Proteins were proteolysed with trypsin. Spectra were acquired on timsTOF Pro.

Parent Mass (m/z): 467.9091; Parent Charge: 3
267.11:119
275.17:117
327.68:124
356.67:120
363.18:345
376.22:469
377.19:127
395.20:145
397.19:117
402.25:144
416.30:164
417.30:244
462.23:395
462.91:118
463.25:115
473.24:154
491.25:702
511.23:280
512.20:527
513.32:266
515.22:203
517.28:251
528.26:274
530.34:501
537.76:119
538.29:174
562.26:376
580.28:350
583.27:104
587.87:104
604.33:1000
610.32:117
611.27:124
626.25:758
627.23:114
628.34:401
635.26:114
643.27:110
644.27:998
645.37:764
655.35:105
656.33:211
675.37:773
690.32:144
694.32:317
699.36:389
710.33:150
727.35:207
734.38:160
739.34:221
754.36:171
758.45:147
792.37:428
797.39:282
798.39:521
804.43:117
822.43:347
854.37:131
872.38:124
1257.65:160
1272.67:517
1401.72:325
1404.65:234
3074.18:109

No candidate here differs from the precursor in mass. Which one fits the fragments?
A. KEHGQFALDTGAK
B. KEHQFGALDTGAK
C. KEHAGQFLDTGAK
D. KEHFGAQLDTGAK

Option A: KEHGQFALDTGAK. The b and y ions that match come to 10 for A, 8 for B, 6 for C and 6 for D.

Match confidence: very high, 99%
Matched peaks: y(6) (604.33), y(7) (675.37), y(5) (491.25), b(7) (798.39), y(4) (376.22), precursor-NH3³⁺ (462.23), a(6) (699.36), b(5) (580.28), y(8) (822.43), precursor (1401.72), b(6) (727.35), y(5)-H2O (473.24), b(6)-NH3 (710.33), b(3) (395.20), b(3)-H2O (377.19), y(3) (275.17), y(8)-H2O (804.43)